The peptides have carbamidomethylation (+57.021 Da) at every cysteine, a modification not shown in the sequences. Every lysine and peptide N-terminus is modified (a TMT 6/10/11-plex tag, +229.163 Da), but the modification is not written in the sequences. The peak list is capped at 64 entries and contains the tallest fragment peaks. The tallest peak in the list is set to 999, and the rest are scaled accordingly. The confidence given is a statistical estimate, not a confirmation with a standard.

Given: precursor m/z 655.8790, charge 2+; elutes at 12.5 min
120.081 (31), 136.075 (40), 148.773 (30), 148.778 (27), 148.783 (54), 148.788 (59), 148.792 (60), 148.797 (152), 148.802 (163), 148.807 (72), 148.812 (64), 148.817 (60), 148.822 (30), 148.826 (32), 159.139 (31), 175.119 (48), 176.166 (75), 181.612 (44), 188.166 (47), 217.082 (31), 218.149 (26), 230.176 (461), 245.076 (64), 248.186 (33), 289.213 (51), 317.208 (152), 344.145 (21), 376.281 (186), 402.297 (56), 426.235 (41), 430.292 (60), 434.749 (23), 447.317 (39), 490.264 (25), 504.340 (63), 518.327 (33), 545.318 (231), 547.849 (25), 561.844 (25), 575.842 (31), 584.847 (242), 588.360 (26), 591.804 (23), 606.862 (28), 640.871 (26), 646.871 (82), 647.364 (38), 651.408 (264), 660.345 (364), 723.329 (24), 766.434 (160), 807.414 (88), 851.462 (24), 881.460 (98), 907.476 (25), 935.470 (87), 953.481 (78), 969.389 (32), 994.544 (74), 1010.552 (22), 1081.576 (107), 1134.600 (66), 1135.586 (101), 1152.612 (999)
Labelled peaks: 120.081 Imm-F | 289.213 a1 | 317.208 b1 | 376.281 y1 | 402.297 a2 | 430.292 b2 | 504.340 y2 | 545.318 b3 | 646.871 p-H2O(2+) | 647.364 p-NH3(2+) | 651.408 y3 | 660.345 b4 | 766.434 y4 | 807.414 b5 | 881.460 y5 | 907.476 a6 | 935.470 b6 | 994.544 y6
Shortlist:
1. SIDDFQK, 99%
Modified residues: only the fixed ones
Chemical formula: C53[13C]8H97N11[15N]2O18
Calculated mass: 1309.7284 Da
Mass error: +11.5 ppm
Bond coverage: 6 of 6
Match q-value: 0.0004
Observed mass: 1309.743 Da
Specificity: one end was not made by the enzyme
Residues the ladder does not order: none

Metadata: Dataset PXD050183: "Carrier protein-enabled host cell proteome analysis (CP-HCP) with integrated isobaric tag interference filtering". The analysed material came from Escherichia coli. The sample: strain: DH5-alpha; material: cell lysate digest; medium: LB broth. Peptides were generated by digestion with trypsin. Instrument: Orbitrap Fusion; fragmentation: HCD.